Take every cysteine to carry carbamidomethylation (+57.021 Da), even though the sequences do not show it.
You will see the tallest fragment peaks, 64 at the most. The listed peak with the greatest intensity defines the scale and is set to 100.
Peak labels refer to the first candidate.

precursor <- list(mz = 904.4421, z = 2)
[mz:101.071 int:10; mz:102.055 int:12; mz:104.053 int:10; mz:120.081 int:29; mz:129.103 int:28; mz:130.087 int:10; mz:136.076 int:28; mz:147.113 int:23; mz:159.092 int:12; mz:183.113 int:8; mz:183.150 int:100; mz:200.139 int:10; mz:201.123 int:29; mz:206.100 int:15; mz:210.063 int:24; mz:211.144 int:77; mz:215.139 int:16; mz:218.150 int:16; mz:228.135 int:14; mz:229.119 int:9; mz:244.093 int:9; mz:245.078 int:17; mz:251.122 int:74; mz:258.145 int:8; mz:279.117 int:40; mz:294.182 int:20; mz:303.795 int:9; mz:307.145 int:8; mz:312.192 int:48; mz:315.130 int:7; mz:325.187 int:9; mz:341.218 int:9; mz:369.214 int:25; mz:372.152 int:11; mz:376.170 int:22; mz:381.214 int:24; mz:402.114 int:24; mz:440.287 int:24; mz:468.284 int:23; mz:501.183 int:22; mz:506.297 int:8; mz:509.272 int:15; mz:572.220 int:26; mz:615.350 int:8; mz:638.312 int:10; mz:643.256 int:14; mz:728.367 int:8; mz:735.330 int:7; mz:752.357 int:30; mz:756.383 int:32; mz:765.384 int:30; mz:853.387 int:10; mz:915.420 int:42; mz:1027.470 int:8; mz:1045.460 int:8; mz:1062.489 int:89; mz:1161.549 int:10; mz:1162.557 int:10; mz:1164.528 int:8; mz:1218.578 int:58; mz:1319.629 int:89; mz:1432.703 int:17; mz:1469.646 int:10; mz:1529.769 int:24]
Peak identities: y1 147.11, y2 218.15, y3 381.21, y4 509.27, y5 638.31, y6 752.36, y7 915.42, y8 1062.49, y9 1161.55, y10 1218.58, y11 1319.63, y12 1432.70, y13 1529.77, y13++ 765.38, b2 279.12, b3 376.17, y1-H2O 129.10, y1-NH3 130.09, y2-H2O 200.14, y2-NH3 201.12, y6-NH3 735.33, y8-NH3 1045.46, y13-H2O++ 756.38, a2 251.12, int. PL-CO 183.15, int. PL 211.14, int. LT 215.14, int. NE 244.09, int. TGV 258.15, int. PLT-H2O 294.18, int. PLT 312.19, int. PLTG 369.21, int. NEQ 372.15, int. PLTGV 468.28, int. PLTGVF 615.35, immonium Q 101.07, immonium E 102.06, immonium M 104.05, immonium F 120.08, immonium Y 136.08, y9 M+1 1162.56
Candidates:
  MFPLTGVFYNEQYAK [very strong, 99%]
PTMs: none
Elemental formula: C86H122N18O23S
Error: +2.5 ppm
Source protein: Uncharacterized protein LOC116294986 (LOC116294986, A0A6P8HTI4)
Protein positions: 108-122
Peptide ends: one end was not made by the enzyme

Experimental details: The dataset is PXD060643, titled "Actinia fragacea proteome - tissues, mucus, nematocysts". The sample analysed here came from Actinia fragacea. Recorded for this sample: extract: SDT buffer protein extract, trypsin digest. Enzyme used for proteolysis: trypsin. MS/MS on Q Exactive HF, fragmentation by HCD.